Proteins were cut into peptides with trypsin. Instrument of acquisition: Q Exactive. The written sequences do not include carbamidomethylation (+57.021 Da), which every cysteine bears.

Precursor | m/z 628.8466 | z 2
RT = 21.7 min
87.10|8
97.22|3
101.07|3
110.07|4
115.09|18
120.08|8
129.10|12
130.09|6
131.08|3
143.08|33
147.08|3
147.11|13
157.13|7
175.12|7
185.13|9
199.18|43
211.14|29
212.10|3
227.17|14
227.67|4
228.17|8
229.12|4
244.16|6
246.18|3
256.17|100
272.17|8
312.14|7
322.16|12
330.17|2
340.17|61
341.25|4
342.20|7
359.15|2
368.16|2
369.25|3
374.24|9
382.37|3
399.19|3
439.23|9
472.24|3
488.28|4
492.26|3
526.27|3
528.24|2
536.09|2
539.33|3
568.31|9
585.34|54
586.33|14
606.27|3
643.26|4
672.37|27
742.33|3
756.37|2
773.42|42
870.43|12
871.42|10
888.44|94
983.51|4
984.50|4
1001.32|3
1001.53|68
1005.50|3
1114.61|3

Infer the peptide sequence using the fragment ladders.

Precursor: m/z 628.8466; charge: 2+; neutral mass: 1255.679 Da.

y ladder (C-terminus first), start = water + proton (19.018):
y1 147.11: +128.09 = K
y2 246.18: +99.07 = V
y3 374.24: +128.06 = Q
y4 488.28: +114.04 = N
y5 585.34: +97.06 = P
y6 672.37: +87.03 = S
y7 773.42: +101.05 = T
y8 888.44: +115.02 = D
y9 1001.53: +113.09 = L/I
y10 1114.61: +113.08 = L/I
Spacing between the final y ion and MH+: 142.08 = maybe A + A

Take a proton (1.007) as the start and read the b series from the N-terminus:
b2 143.08: +142.07 = maybe A + A
b3 256.17: +113.09 = L/I
b4 369.25: +113.08 = L/I

What the steps support is {142.07}LLDTSPNQVK; they leave the rest open. L stands for leucine or isoleucine, which have the same mass.

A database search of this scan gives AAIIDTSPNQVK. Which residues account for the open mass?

142.07 = AA (calculated 142.074)
Calculated mass 1255.677 Da; observed 1255.679 Da.

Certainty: 99%
Peak identities: 101.07 imm. Q; 115.09 a2; 129.10 y1-H2O; 130.09 y1-NH3; 143.08 b2; 147.11 y1; 157.13 internal AI-CO; 185.13 internal AI; 199.18 internal II-CO; 212.10 internal PN; 227.17 internal II; 228.17 a3; 229.12 internal ID; 246.18 y2; 256.17 b3; 330.17 internal IDT; 341.25 a4; 342.20 internal IID; 369.25 b4; 374.24 y3; 439.23 internal PNQV; 488.28 y4; 492.26 y9-H2O^2+; 568.31 y5-NH3; 585.34 y5; 672.37 y6; 773.42 y7; 870.43 y8-H2O; 871.42 y8-NH3; 888.44 y8; 983.51 y9-H2O; 984.50 y9-NH3; 1001.53 y9; 1114.61 y10